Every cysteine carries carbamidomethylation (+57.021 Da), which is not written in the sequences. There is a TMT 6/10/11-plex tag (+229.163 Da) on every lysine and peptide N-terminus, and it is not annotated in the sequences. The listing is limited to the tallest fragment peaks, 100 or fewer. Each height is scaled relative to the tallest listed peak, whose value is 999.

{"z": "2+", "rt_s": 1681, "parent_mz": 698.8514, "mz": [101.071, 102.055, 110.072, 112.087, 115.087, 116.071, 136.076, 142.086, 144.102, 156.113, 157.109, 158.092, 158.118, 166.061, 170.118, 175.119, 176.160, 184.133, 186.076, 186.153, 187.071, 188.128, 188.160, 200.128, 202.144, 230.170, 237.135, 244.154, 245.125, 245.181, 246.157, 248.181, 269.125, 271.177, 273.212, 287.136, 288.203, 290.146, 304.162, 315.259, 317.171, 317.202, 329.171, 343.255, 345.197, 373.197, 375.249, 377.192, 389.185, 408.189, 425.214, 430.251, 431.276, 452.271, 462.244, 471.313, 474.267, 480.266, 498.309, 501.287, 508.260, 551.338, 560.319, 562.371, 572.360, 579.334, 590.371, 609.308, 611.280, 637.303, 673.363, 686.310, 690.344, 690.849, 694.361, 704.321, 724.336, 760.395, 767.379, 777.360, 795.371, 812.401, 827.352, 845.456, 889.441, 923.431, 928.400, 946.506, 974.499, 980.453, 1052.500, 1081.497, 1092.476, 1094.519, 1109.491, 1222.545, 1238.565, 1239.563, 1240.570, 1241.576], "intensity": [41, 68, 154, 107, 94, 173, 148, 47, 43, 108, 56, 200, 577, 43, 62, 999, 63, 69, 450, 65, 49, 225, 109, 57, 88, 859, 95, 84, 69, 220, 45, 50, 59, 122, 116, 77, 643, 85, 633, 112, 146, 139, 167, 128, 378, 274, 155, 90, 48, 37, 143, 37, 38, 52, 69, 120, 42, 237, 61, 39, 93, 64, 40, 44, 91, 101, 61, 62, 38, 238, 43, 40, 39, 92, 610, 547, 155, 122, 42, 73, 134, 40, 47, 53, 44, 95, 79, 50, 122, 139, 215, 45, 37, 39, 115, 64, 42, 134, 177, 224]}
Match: DYESAQGEIR
P(correct): 0.99
Also possible: n/a
Modified residues: only the fixed ones
Molecular formula: C56[13C]4H94N15[15N]O22
Calculated mass: 1395.6833 Da
Intensity explained: 41%
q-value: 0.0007
Protein match: Uveal autoantigen with coiled-coil domains and ankyrin repeats (Uaca, Q8CGB3)
Species: Mus musculus
Order not fixed by the main ion series: none
Assignments: 101.071 [Q immonium], 102.055 [E immonium], 112.087 [R-NH3 immonium], 136.076 [Y immonium], 157.109 [y1-H2O], 158.092 [y1-NH3], 175.119 [y1], 230.170 [tag ion], 269.125 [SAQ-H2O internal], 271.177 [y2-NH3], 287.136 [SAQ internal], 288.203 [y2], 317.202 [a1], 345.197 [b1], 474.267 [y4], 480.266 [a2], 508.260 [b2], 609.308 [a3], 637.303 [b3], 673.363 [y6], 724.336 [b4], 760.395 [y7], 767.379 [a5], 777.360 [b5-H2O], 795.371 [b5], 889.441 [y8], 923.431 [b6], 980.453 [b7], 1052.500 [y9], 1081.497 [a8], 1092.476 [b8-NH3], 1109.491 [b8]

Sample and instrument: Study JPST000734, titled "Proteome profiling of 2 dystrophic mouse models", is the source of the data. This sample is of Mus musculus origin. Conditions of this sample: strain: C57BL/6 background; material: tibialis anterior muscle; health: mixed: healthy and Duchenne muscular dystrophy models; time: 16 weeks of age; multiplexed genotypes: wild type, mdx, mdx52 (3 mice each); fraction: IEF fraction 20. The peptides come from proteins digested with trypsin. Mass spectrometer Q Exactive, fragmentation HCD.